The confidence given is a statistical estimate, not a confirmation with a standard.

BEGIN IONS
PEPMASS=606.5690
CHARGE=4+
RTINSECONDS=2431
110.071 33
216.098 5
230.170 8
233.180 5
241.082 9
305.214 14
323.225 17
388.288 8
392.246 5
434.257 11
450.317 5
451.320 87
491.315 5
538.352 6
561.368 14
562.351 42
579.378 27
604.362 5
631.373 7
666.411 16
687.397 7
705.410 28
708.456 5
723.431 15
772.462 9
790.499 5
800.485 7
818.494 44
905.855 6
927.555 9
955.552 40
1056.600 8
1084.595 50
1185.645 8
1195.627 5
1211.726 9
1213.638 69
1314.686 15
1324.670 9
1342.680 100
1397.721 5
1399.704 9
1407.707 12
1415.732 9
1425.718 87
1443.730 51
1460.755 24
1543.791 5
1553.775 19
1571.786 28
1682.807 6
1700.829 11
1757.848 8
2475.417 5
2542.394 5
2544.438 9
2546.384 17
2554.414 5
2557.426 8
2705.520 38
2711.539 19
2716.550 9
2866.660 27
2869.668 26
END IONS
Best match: [TMTpro]-ELGTLHEEETQEGSQK[TMTpro]
Probability correct: 0.99
PTMs: a TMTpro tag on the N-terminus and a TMTpro tag on K16
Precursor error: -0.2 ppm
Cleavages seen: 14 of 15
Precursor neutral mass: 2422.247 Da
Order taken from the database: L2-G3
Peak identities:
1342.68: b9
1425.72: b10-H2O
451.32: y1
1213.64: b8
1443.73: b10
1084.60: b7
818.49: b5
562.35: y2-NH3
955.55: b6
110.07: imm(H)
1571.79: b11
705.41: b4
579.38: y2
1553.78: b11-H2O
666.41: y3
723.43: y4
1314.69: a9
561.37: y2-H2O
305.21: whole tag
1700.83: b12
434.26: b1
1415.73: a10
927.56: a6
1324.67: b9-H2O
1185.65: a8
1056.60: a7
1757.85: b13
687.40: b4-H2O
800.49: b5-H2O
1682.81: b12-H2O
604.36: b3
1195.63: b8-H2O
790.50: a5
1543.79: a11
216.10: internal SQ

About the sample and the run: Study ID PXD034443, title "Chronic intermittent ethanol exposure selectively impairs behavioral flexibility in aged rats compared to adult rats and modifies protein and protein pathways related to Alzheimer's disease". Organism: Rattus norvegicus. Recorded for this sample: material: hippocampus; time: aged (70 weeks old at start); tmt mix: ethanol gavage and water gavage rats; fraction: 11. Cleaved with trypsin. Mass spectrometer used: Q Exactive HF.